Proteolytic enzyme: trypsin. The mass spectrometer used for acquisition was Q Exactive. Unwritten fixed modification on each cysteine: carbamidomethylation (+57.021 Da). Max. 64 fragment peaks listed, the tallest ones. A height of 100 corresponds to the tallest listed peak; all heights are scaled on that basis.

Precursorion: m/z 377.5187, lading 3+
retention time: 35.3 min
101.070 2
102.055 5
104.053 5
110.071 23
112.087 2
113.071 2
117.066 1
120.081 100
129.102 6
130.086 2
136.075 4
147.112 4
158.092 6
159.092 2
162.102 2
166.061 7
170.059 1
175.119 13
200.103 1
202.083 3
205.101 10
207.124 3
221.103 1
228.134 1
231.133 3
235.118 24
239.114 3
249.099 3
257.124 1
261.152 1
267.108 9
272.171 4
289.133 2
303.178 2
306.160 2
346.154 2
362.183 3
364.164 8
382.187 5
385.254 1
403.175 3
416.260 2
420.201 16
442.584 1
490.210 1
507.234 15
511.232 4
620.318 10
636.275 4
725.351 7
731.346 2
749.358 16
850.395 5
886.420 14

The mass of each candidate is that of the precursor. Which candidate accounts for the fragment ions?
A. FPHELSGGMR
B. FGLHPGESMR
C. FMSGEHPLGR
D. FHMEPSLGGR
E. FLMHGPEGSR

Best fit: A
Match counts for b and y ions: 9 for A, 3 for B, 1 for C, 1 for D and 1 for E.

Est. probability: 0.99
Identified fragments:
m/z 175.119: y(1)
m/z 306.160: y(2)
m/z 420.201: y(4)
m/z 507.234: y(5)
m/z 620.318: y(6)
m/z 749.358: y(7)
m/z 886.420: y(8)
m/z 382.187: b(3)
m/z 511.232: b(4)
m/z 158.092: y(1)-NH3
m/z 289.133: y(2)-NH3
m/z 346.154: y(3)-NH3
m/z 403.175: y(4)-NH3
m/z 490.210: y(5)-NH3
m/z 731.346: y(7)-H2O
m/z 202.083: int. SGG
m/z 207.124: int. PH-CO
m/z 235.118: int. PH
m/z 239.114: int. HE-CO
m/z 249.099: int. HE-H2O
m/z 267.108: int. HE
m/z 102.055: imm. E
m/z 104.053: imm. M
m/z 110.071: imm. H
m/z 112.087: imm. R-NH3
m/z 120.081: imm. F